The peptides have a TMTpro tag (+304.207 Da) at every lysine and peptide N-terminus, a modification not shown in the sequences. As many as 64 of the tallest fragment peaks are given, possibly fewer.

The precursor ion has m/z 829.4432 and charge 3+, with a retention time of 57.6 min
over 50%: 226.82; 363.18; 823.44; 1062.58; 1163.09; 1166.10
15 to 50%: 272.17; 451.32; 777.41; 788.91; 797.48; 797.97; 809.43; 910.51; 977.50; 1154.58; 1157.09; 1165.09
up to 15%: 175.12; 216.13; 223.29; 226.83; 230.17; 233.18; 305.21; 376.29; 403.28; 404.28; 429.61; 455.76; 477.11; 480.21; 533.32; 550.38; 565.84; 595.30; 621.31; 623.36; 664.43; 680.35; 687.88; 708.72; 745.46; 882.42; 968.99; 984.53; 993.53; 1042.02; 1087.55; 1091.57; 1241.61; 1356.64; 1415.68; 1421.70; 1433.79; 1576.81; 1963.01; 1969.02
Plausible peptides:
1. VEGISALRDESDKDGMR [confident]
Modified residues: only the fixed ones; Chemical formula: C91[13C]14H178N26[15N]4O36S; Theoretical neutral mass: 2485.3092 Da; Precursor error: -0.6 ppm; Neutral mass: 2485.308 Da; Residues whose order the peaks leave open: G3-R8, S11-D12, K13-D14, G15-M16
Fragment annotation: 363.18 is y3; 823.44 is prec-H2O+++; 1062.58 is b14++; 788.91 is b12++; 910.51 is y5; 977.50 is y15++; 404.28 is b1; 1241.61 is y8; 1042.02 is y16++; 623.36 is b9++; 175.12 is y1; 376.29 is a1; 1576.81 is b12; 455.76 is y5++; 533.32 is b2; 687.88 is b10++; 1356.64 is y9; 305.21 is whole tag; 968.99 is y15-NH3++; 565.84 is b8++; 621.31 is y8++

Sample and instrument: Enzyme: trypsin. The instrument used was Orbitrap Fusion Lumos.